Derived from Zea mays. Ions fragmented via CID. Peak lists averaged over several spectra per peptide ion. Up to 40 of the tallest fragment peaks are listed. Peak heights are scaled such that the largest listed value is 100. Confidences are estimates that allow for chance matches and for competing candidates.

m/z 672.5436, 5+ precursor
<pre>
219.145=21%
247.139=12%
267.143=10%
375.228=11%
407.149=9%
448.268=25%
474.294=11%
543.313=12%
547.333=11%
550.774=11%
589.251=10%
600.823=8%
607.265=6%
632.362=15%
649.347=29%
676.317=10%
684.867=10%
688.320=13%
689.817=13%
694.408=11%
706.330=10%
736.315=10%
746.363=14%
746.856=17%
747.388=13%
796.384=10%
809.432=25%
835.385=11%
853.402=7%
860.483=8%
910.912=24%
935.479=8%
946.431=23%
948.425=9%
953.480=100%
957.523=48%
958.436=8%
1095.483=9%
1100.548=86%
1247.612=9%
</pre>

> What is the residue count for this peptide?
A total of 30 residues.

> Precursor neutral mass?
3357.682 Da. Working: subtract the proton mass 1.00728 from the m/z, then multiply by 5.

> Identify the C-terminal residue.
R = arginine.

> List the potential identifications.
- FTAHEVLC[Carbamidomethyl]HPWIVDDAVAPDKPIDSAVLSR, very strong, 99%

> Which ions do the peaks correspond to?
y3 = 375.228 | y4 = 474.294 | y6 = 632.362 | y7 = 747.388 | y8 = 860.483 | y9 = 957.523 | y10++ = 543.313 | y11++ = 600.823 | y12++ = 649.347 | y13++ = 684.867 | b8 = 958.436 | b9 = 1095.483 | b11++ = 689.817 | b12++ = 746.363 | b14++ = 853.402 | b15++ = 910.912 | b16++ = 946.431 | b12++ iso1 = 746.856

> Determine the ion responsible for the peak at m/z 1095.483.
The signal at m/z 1095.483 corresponds to b9, namely the first 9 residues (FTAHEVLCH), charge 1+.